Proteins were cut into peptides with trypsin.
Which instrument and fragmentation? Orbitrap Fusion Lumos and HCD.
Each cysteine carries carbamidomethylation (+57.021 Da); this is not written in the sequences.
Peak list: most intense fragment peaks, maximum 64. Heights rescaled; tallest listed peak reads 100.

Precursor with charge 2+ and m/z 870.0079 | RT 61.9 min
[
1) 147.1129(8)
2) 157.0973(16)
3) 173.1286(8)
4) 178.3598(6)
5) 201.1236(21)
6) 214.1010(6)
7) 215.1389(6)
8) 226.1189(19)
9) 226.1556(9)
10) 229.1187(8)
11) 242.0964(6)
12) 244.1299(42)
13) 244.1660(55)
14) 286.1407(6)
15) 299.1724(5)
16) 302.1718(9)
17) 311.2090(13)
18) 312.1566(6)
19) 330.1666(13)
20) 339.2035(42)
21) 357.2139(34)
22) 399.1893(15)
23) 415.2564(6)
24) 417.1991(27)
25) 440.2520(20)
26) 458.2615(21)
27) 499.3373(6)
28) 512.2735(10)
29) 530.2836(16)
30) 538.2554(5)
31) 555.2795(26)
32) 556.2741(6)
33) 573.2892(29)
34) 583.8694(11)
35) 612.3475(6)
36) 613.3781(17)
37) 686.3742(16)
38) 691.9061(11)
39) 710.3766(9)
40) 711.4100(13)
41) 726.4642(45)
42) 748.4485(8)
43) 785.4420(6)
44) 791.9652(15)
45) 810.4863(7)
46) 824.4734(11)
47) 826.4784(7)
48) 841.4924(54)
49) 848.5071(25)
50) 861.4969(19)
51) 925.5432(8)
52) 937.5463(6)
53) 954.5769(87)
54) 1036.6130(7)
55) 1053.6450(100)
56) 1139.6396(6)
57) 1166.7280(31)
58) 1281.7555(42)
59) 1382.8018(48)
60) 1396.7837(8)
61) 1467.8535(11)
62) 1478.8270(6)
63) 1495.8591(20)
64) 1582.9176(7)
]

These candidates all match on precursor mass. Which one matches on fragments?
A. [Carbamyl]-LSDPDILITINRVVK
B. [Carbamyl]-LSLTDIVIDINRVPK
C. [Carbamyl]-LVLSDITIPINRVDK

B, i.e. [Carbamyl]-LSLTDIVIDINRVPK.

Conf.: fairly high
Ions assigned: {"y1": 147.11, "b1": 157.10, "int. SL-CO": 173.13, "int. SL": 201.12, "int. LT": 215.14, "b2-H2O": 226.12, "y2-H2O": 226.16, "int. DI": 229.12, "b2": 244.13, "y2": 244.17, "int. SLT": 302.17, "int. LTD-H2O": 312.16, "int. LTD": 330.17, "b3-H2O": 339.20, "b3": 357.21, "int. SLTD": 417.20, "b4-H2O": 440.25, "b4": 458.26, "y4": 499.34, "b5-H2O": 555.28, "b5": 573.29, "y10²⁺": 583.87, "y5": 613.38, "b6": 686.37, "y12²⁺": 691.91, "y6": 726.46, "y13²⁺": 748.45, "b7": 785.44, "y14²⁺": 791.97, "y7": 841.49, "p-NH3²⁺": 861.50, "y8-NH3": 937.55, "y8": 954.58, "y9-NH3": 1036.61, "y9": 1053.65, "y10": 1166.73, "y11": 1281.76, "y12": 1382.80, "b12": 1396.78, "a13": 1467.85, "b13-NH3": 1478.83, "b13": 1495.86, "y14": 1582.92}